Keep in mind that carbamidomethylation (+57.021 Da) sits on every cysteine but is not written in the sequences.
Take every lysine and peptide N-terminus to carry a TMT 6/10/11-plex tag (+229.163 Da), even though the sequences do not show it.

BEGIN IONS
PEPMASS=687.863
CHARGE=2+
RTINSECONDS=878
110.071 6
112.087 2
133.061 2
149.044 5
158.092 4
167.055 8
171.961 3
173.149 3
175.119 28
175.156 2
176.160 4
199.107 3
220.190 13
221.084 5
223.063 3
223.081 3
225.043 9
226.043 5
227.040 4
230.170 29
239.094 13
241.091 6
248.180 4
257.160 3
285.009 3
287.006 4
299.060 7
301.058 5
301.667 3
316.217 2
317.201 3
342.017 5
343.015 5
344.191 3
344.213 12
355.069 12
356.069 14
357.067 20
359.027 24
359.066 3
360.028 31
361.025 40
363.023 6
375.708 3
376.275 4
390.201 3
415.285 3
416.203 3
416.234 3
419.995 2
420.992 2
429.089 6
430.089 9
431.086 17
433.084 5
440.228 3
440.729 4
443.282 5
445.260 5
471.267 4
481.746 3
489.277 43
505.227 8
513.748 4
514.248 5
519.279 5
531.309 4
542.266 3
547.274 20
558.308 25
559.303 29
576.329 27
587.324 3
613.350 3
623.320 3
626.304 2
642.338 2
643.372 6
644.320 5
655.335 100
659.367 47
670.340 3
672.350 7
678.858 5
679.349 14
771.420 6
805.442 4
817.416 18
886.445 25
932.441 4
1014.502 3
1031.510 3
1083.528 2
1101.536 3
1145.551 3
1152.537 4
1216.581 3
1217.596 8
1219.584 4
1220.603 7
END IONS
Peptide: NVN(deam)NVDQSVR - 99%
Modifications: deamidation on N3
Monoisotopic mass: 1373.7102 Da
Share of listed intensity explained: 27%
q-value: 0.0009
Order taken from the database: none
Peak labels: y(1) (175.119) | y(4) (489.277) | y(7) (817.416) | y(8) (932.441) | y(9) (1031.510) | b(1) (344.213) | b(2) (443.282) | b(3) (558.308) | b(4) (672.350) | b(5) (771.420) | b(6) (886.445) | b(7) (1014.502) | b(8) (1101.536) | y(1)-17 (158.092) | y(2)-17 (257.160) | y(3)-17 (344.191) | y(4)-18 (471.267) | b(8)-18 (1083.528) | a(1) (316.217) | a(2) (415.285) | precursor-18^2 (678.858) | precursor-17^2 (679.349) | imm. R-17 (112.087) | whole tag (230.170)

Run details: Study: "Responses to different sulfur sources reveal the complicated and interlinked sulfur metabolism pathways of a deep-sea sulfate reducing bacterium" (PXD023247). The material is from Oceanidesulfovibrio marinus. The proteins were cleaved with trypsin. Precursors were fragmented using HCD; instrument: Q Exactive Plus.